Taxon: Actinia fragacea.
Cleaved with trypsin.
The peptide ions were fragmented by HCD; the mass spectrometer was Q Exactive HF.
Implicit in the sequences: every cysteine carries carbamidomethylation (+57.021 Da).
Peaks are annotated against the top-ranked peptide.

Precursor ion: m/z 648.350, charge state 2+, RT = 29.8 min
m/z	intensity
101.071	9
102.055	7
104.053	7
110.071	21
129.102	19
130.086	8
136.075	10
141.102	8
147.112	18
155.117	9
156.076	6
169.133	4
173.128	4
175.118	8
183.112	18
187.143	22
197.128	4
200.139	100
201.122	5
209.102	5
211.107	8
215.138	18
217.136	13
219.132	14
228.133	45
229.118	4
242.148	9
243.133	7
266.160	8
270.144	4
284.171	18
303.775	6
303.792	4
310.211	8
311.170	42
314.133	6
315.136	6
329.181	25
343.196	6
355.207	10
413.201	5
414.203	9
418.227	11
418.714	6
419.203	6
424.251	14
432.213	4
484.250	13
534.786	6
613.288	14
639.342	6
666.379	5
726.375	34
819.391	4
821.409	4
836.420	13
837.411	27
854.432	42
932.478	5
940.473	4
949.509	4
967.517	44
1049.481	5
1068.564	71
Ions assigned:
101.071,imm. Q
102.055,imm. E
110.071,imm. H
129.102,y1-H2O
130.086,y1-NH3
147.112,y1
187.143,LT-CO internal
197.128,LT-H2O internal
200.139,a2
209.102,AH internal
211.107,b2-NH3
215.138,LT internal
228.133,b2
242.148,IQ internal
243.133,LE internal
266.160,y2-H2O
284.171,y2
311.170,b3-H2O
329.181,b3
343.196,TIQ internal
355.207,y3
418.714,y7-H2O++
419.203,y7-NH3++
424.251,b4-H2O
484.250,y4
534.786,y9++
613.288,y5
639.342,precursor-H2O++
666.379,b6-NH3
726.375,y6
836.420,y7-H2O
837.411,y7-NH3
854.432,y7
949.509,y8-H2O
967.517,y8
1068.564,y9
Putative peptide: NLTIQLEEAHK
Certainty: 0.99
Chemical formula: C56H94N16O19 | Matched intensity: 78% | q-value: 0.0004 | Source protein: GRIP and coiled-coil domain-containing protein 2-like (LOC116301995, A0A6P8IJG5) | Location: 396-406 | Neutral mass: 1294.685 Da